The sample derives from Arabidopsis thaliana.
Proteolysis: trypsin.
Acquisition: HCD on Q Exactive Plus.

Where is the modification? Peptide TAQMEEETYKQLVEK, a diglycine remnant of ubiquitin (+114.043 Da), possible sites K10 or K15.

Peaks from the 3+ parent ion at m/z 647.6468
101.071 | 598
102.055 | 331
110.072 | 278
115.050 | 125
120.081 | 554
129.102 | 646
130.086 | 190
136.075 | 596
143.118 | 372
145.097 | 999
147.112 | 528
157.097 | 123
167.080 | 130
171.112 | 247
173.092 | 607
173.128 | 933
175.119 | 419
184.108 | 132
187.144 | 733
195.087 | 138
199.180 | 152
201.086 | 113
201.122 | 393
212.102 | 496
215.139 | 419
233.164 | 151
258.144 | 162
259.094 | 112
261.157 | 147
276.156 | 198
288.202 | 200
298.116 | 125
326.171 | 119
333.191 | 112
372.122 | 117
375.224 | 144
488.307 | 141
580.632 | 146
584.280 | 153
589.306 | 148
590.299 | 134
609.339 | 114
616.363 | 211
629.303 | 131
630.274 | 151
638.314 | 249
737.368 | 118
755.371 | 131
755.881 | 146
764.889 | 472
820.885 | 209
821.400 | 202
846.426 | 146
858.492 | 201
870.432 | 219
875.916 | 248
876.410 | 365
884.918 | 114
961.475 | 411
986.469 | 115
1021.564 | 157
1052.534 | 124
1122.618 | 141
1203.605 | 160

Agreement with y1 at 147.112, y2 at 276.156 and y5 at 616.363 is found for K10 but not for K15. The site is K10: TAQMEEETYK(gg)QLVEK.

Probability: 99%
Labelled peaks:
101.07,immonium Q
102.06,immonium E
129.10,y1-H2O
130.09,y1-NH3
136.08,immonium Y
145.10,a2
147.11,y1
173.09,b2
258.14,y2-H2O
276.16,y2
375.22,y3
488.31,y4
616.36,y5
755.37,y11²⁺
820.89,y12²⁺
858.49,y6
875.92,y13-H2O²⁺
876.41,y13-NH3²⁺
884.92,y13²⁺
1021.56,y7
1122.62,y8